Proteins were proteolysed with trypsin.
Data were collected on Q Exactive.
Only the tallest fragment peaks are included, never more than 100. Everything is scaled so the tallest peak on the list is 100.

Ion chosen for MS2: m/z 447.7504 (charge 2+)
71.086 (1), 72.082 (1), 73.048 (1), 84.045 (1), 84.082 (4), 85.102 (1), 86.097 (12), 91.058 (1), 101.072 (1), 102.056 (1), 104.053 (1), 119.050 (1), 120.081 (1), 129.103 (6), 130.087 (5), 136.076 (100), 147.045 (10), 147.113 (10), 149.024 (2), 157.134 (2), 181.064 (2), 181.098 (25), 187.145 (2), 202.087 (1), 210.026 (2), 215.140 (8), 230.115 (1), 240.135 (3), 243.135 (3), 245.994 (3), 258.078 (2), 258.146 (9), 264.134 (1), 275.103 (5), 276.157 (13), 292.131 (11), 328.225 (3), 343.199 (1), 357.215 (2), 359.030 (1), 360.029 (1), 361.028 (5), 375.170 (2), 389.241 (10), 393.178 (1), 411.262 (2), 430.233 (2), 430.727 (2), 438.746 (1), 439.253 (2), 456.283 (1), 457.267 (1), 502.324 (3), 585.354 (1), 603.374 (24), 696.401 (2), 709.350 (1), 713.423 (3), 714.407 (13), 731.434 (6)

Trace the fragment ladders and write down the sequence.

Converting the precursor at m/z 447.7504 (2+) to neutral mass gives 893.486 Da.

y series read C-terminus first; origin at water plus a proton (19.018):
y1 147.113: +128.095 = K
y2 276.157: +129.044 = E
y3 389.241: +113.084 = L/I
y4 502.324: +113.083 = L/I
y5 603.374: +101.050 = T
y6 731.434: +128.060 = Q
From: last y ion; to: whole peptide (MH+); difference: 163.06 = Y

With a proton (1.007) as the starting point, the b ladder from the N-terminus reads:
b2 292.131: +291.124 = a gap consistent with Q + Y
b3 393.178: +101.047 = T

We match the spectrum to YQTLIEK, calculated mass 893.486 Da. Caveat: nothing in these steps tells L from I.

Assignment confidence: 0.99
Assigned peaks:
136.076 imm(Y)
603.374 y5
714.407 y6-NH3
276.157 y2
86.097 imm(L/I)
292.131 b2
147.113 y1
389.241 y3
258.146 y2-H2O
215.140 internal TL
129.103 y1-H2O
731.434 y6
275.103 b2-NH3
130.087 y1-NH3
84.082 imm(K-NH3)
502.324 y4
328.225 internal TLI
713.423 y6-H2O
243.135 internal IE
357.215 y6-H2O²⁺
187.145 internal TL-CO
375.170 b3-H2O
457.267 internal TLIE
393.178 b3
84.045 imm(E-H2O)
343.199 internal QTL
102.056 imm(E)
264.134 a2
101.072 imm(Q)
438.746 precursor-H2O²⁺
230.115 internal QT
456.283 internal QTLI